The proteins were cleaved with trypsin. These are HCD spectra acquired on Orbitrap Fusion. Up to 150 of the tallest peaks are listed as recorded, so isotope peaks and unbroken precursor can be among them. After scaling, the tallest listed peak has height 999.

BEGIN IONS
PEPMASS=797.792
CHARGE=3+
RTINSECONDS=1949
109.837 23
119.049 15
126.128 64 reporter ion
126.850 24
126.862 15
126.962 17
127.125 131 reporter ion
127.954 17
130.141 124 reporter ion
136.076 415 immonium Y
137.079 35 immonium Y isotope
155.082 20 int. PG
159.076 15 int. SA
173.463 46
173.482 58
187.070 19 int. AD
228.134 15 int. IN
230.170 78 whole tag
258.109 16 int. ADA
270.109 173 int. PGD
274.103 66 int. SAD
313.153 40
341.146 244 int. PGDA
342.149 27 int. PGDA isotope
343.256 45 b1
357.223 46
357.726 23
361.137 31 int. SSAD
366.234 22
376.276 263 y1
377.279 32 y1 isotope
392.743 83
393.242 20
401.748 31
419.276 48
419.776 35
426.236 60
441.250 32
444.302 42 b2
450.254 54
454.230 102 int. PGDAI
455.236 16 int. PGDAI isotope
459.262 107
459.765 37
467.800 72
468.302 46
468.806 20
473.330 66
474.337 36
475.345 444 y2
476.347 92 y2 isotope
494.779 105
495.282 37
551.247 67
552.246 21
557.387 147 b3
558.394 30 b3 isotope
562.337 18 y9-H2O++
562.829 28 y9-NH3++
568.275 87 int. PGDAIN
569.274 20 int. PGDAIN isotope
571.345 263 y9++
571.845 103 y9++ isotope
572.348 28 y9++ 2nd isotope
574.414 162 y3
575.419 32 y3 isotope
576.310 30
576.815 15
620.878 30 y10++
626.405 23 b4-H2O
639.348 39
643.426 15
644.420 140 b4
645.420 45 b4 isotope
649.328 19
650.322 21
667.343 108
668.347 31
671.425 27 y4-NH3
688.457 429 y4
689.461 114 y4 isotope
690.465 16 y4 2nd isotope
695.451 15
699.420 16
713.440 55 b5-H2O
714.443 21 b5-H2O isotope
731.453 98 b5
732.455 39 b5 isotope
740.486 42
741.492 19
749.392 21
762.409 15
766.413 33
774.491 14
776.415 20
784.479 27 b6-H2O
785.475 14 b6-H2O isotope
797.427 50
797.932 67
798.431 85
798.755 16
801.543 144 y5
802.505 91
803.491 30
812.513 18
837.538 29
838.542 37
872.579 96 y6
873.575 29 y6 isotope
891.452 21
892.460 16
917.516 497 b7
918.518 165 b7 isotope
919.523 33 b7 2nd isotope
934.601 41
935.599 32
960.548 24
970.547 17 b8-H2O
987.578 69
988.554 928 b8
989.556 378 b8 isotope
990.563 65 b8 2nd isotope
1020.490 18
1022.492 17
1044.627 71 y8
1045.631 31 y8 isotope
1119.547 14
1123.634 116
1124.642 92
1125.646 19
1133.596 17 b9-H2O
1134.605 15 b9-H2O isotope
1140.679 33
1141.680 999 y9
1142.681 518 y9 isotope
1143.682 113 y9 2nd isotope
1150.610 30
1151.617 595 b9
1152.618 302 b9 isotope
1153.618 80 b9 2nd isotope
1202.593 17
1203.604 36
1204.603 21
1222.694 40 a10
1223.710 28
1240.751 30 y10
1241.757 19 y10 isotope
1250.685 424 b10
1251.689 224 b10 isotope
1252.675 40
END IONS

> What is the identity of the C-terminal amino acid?
Lysine, i.e. K.

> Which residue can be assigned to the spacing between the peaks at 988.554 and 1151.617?
Peak-to-peak difference 163.063; matches tyrosine (Y), residue mass 163.063.

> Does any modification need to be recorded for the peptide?
Yes, it bears a TMT 6/10/11-plex tag on the N-terminus and a TMT 6/10/11-plex tag on K19.

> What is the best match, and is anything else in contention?
(tmt)-ITLSSADAYVPGDAINVVK(tmt)
Certainty: very strong, 99%
Other contenders: nothing close

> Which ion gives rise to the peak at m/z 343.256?
Identity of m/z 343.256: b1 - the first residue (I), charge 1+.

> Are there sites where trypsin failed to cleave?
No missed cleavages.

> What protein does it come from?
Uncharacterized protein (CHLRE_09g392867v5, A0A2K3DCH9), residues 3501 to 3519; it is shared, with other genes numbering 1.